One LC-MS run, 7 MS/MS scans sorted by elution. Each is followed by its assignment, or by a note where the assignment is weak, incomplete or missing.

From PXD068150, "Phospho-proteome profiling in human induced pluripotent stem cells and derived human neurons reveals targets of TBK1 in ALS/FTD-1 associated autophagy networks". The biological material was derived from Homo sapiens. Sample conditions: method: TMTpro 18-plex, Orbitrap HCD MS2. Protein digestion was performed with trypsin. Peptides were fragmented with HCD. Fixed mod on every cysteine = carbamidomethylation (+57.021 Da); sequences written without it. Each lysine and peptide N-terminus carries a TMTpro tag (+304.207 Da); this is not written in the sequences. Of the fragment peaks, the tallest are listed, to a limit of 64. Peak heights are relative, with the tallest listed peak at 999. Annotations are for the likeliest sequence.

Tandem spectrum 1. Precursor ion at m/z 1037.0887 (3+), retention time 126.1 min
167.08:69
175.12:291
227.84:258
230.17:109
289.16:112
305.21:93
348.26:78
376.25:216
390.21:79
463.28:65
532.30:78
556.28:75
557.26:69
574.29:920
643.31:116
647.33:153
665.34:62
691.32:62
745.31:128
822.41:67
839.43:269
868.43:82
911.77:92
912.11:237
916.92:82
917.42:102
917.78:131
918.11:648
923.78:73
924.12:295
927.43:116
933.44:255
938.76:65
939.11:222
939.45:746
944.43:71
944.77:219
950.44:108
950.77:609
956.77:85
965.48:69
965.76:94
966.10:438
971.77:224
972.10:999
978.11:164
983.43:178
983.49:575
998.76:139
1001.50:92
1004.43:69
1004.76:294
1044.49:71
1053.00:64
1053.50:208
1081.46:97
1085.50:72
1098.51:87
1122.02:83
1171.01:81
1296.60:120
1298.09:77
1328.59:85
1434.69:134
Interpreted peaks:
* 574.29 = y(5)
* 983.49 = y(10)-H3PO4
* 175.12 = y(1)
* 839.43 = y(8)-H3PO4
* 376.25 = b(1)
* 647.33 = b(4)-H3PO4
* 745.31 = b(4)
* 643.31 = y(6)-H3PO4
* 289.16 = y(2)
* 1081.46 = y(10)
* 305.21 = intact tag
* 1098.51 = y(11)-H3PO4
* 390.21 = y(3)
* 348.26 = a(1)
* 532.30 = b(3)-H3PO4
* 556.28 = y(5)-H2O
* 1004.43 = precursor-H3PO4³⁺
* 557.26 = y(5)-NH3
* 463.28 = b(2)
* 691.32 = b(11)-H3PO4²⁺
Call: ASS[Phospho]DGEGTM[Oxidation]SRPAS[Phospho]VDGSPVS[Phospho]PSTNR
Confidence: 0.70
Close rivals: ASS[Phospho]DGEGTM[Oxidation]S[Phospho]RPASVDGSPVS[Phospho]PSTNR 0.10; ASS[Phospho]DGEGT[Phospho]M[Oxidation]SRPASVDGSPVS[Phospho]PSTNR 0.05
Source protein: Insulin receptor substrate 1 (IRS1, P35568)
Protein positions: 328-353

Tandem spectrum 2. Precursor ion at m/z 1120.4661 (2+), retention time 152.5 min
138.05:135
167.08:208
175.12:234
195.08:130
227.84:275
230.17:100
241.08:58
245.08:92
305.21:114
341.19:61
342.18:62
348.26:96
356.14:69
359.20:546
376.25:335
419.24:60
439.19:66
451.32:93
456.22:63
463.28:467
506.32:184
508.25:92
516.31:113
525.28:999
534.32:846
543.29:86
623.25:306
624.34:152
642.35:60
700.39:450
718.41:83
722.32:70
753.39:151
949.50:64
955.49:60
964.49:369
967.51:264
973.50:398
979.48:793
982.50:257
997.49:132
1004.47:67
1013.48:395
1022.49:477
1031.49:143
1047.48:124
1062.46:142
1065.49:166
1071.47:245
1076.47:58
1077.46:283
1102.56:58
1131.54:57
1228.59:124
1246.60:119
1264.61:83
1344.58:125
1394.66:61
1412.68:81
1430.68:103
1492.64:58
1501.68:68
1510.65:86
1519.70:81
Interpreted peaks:
* 525.28 = y(5)-H3PO4
* 534.32 = b(3)
* 979.48 = y(9)-H3PO4
* 359.20 = y(3)
* 463.28 = b(2)
* 700.39 = b(5)-H3PO4
* 376.25 = b(1)
* 623.25 = y(5)
* 1077.46 = y(9)
* 1071.47 = precursor-H3PO4²⁺
* 175.12 = y(1)
* 506.32 = a(3)
* 1065.49 = b(8)-H3PO4
* 624.34 = y(6)-H3PO4
* 753.39 = y(7)-H3PO4
* 1344.58 = y(12)-H3PO4
* 305.21 = intact tag
* 516.31 = b(3)-H2O
* 348.26 = a(1)
* 1519.70 = b(12)-H3PO4
* 722.32 = y(6)
* 356.14 = int PEE
* 342.18 = y(3)-NH3
* 341.19 = y(3)-H2O
Call: ASAPS[Phospho]PST[Phospho]PEEVPS[Phospho]PSR
Confidence: 0.80
Close rivals: ASAPS[Phospho]PS[Phospho]TPEEVPS[Phospho]PSR 0.10; ASAPSPS[Phospho]T[Phospho]PEEVPS[Phospho]PSR 0.05
Source protein: Zinc finger protein with KRAB and SCAN domains 2 (ZKSCAN2, Q63HK3)
Protein positions: 587-603

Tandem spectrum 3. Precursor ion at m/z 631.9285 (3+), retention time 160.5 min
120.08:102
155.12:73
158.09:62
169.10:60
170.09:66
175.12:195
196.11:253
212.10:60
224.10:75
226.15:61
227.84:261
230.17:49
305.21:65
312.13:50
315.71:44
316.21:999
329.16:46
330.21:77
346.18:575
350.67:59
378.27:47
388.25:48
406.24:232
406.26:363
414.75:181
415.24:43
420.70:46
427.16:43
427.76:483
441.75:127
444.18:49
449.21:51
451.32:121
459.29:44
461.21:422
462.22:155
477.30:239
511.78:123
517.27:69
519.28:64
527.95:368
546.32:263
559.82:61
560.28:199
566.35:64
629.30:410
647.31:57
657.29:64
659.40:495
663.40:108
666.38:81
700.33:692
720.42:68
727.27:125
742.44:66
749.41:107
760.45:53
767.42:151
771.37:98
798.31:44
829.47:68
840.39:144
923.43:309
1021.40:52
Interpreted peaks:
* 700.33 = y(7)-H3PO4
* 346.18 = y(3)
* 659.40 = b(4)-H3PO4
* 461.21 = y(4)
* 629.30 = y(6)-H3PO4
* 406.26 = b(1)
* 546.32 = b(3)-H3PO4
* 477.30 = b(2)
* 560.28 = y(5)
* 175.12 = y(1)
* 727.27 = y(6)
* 771.37 = y(8)-H3PO4
* 305.21 = intact tag
* 158.09 = y(1)-NH3
* 350.67 = y(7)-H3PO4²⁺
* 760.45 = b(5)-H3PO4
* 444.18 = y(4)-NH3
* 378.27 = a(1)
* 329.16 = y(3)-NH3
* 459.29 = b(2)-H2O
* 798.31 = y(7)
Call: TAS[Phospho]LTS[Phospho]AAS[Phospho]VDGNR
Confidence: 0.90
Matched intensity: 44%
Source protein: Protein NDRG2 (NDRG2, Q9UN36)
Protein positions: 330-343
Order taken from the database: S3-A7, G12-N13

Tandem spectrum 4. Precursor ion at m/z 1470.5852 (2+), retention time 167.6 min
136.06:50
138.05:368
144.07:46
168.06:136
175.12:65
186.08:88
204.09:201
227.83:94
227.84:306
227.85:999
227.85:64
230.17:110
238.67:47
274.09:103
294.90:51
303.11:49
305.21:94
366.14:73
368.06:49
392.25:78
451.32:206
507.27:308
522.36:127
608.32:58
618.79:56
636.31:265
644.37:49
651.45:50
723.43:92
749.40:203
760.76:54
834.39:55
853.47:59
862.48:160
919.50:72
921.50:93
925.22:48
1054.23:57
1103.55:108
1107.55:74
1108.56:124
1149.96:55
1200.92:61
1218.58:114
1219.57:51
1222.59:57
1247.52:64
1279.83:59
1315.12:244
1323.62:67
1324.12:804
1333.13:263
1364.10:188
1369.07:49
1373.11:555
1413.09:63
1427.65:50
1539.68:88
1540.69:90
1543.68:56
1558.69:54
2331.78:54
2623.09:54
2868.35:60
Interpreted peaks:
* 507.27 = b(2)
* 636.31 = b(3)
* 451.32 = y(1)
* 749.40 = b(4)
* 862.48 = b(5)
* 522.36 = y(2)
* 1218.58 = b(9)-H3PO4
* 1103.55 = b(8)-H3PO4
* 305.21 = intact tag
* 921.50 = y(6)-H3PO4
* 723.43 = y(4)
* 392.25 = b(1)
* 1107.55 = y(8)-H3PO4
* 919.50 = b(6)
* 608.32 = a(3)
* 1222.59 = y(9)-H3PO4
Call: SDELLGS[Phospho]DDS[Phospho]HDGES[Phospho]ESNAK
Confidence: 0.90
Matched intensity: 25%
Source protein: Breast cancer type 1 susceptibility protein (BRCA1, P38398)
Protein positions: 389-408
Order taken from the database: S7-E16, S17-N18

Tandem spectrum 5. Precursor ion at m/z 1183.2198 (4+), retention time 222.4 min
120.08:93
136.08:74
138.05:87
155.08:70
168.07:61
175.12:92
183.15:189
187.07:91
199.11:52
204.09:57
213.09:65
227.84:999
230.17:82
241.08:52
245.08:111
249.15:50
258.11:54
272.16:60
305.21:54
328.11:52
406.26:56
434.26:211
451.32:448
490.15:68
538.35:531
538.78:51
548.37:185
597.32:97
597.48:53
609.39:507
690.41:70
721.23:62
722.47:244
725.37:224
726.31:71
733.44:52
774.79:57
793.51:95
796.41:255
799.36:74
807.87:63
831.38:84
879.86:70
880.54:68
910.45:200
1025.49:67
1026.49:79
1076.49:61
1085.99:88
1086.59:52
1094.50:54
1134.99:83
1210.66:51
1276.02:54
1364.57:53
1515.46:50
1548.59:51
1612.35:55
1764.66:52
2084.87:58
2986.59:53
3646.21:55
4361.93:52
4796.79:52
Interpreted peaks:
* 538.35 = y(2)
* 609.39 = y(3)
* 451.32 = y(1)
* 796.41 = b(4)
* 722.47 = y(4)
* 725.37 = b(3)
* 434.26 = b(1)
* 910.45 = b(5)
* 245.08 = int DE
* 597.32 = b(2)
* 793.51 = y(5)
* 187.07 = int GE
* 1026.49 = b(6) iso1
* 136.08 = Y immonium
* 155.08 = int GP
* 880.54 = y(6)
* 1025.49 = b(6)
* 272.16 = int SAL
* 406.26 = a(1)
* 3646.21 = b(28)-H2O
* 305.21 = intact tag
* 1094.50 = b(7)-H3PO4
* 1210.66 = y(10)
Call: EYQANDS[Phospho]DS[Phospho]DGPILYT[Phospho]DDEDEDEDEDGSGESALASK
Confidence: 0.50
Close rivals: EYQANDS[Phospho]DS[Phospho]DGPILY[Phospho]TDDEDEDEDEDGSGESALASK 0.30; EYQANDS[Phospho]DS[Phospho]DGPILYTDDEDEDEDEDGS[Phospho]GESALASK 0.10
Source protein: Phosphatase and actin regulator 2 (PHACTR2, O75167)
Protein positions: 437-472

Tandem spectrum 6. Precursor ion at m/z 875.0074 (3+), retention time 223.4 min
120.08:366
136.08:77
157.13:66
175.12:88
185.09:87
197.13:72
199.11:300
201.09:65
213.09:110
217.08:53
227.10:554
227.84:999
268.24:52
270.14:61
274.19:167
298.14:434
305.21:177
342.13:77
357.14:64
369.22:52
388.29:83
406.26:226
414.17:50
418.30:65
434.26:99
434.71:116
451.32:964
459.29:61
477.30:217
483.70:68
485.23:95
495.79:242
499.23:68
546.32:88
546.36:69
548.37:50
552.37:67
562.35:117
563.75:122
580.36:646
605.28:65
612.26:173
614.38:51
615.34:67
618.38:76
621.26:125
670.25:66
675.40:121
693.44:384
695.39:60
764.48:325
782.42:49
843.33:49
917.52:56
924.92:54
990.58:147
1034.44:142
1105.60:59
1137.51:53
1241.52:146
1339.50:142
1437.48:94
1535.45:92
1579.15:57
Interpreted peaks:
* 451.32 = y(1)
* 580.36 = y(2)
* 298.14 = int PEA
* 693.44 = y(3)
* 764.48 = y(4)
* 495.79 = y(6)²⁺
* 406.26 = b(1)
* 477.30 = b(2)
* 305.21 = intact tag
* 990.58 = y(6)
* 562.35 = y(2)-H2O
* 1535.45 = b(10)-H3PO4
* 546.32 = b(3)-H3PO4
* 342.13 = int EDP
* 459.29 = b(2)-H2O
* 1105.60 = y(7)
Call: TAS[Phospho]S[Phospho]S[Phospho]DS[Phospho]EEDPEALEK
Confidence: 0.98
Matched intensity: 42%
Source protein: Protein KRI1 homolog (KRI1, Q8N9T8)
Protein positions: 91-106
Order taken from the database: S3-E9, P11-E12

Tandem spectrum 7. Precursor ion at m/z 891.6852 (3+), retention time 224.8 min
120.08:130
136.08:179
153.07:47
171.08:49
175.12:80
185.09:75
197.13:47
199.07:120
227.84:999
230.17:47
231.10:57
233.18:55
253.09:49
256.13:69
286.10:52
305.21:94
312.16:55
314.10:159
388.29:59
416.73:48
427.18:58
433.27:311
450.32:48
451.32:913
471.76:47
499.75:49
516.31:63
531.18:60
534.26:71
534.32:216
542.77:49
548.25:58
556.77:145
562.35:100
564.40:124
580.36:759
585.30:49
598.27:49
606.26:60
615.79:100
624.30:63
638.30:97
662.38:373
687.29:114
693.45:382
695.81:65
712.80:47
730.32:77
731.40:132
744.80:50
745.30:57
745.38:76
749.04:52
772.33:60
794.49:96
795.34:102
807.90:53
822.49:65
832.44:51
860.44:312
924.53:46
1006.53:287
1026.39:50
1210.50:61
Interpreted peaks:
* 451.32 = y(1)
* 580.36 = y(2)
* 693.45 = y(3)
* 662.38 = b(3)
* 860.44 = b(5)-H3PO4
* 433.27 = b(1)
* 1006.53 = y(6)-H3PO4
* 534.32 = b(2)
* 136.08 = Y immonium
* 731.40 = b(4)-H3PO4
* 562.35 = y(2)-H2O
* 305.21 = intact tag
* 822.49 = y(4)
* 516.31 = b(2)-H2O
* 585.30 = y(7)-H3PO4²⁺
Call: QTQS[Phospho]ES[Phospho]S[Phospho]NYDS[Phospho]ELEK
Confidence: 0.75
Close rivals: QTQS[Phospho]ES[Phospho]SNY[Phospho]DS[Phospho]ELEK 0.10; QTQS[Phospho]ESS[Phospho]NY[Phospho]DS[Phospho]ELEK 0.10
Source protein: Transcriptional regulator ATRX (ATRX, P46100)
Protein positions: 809-823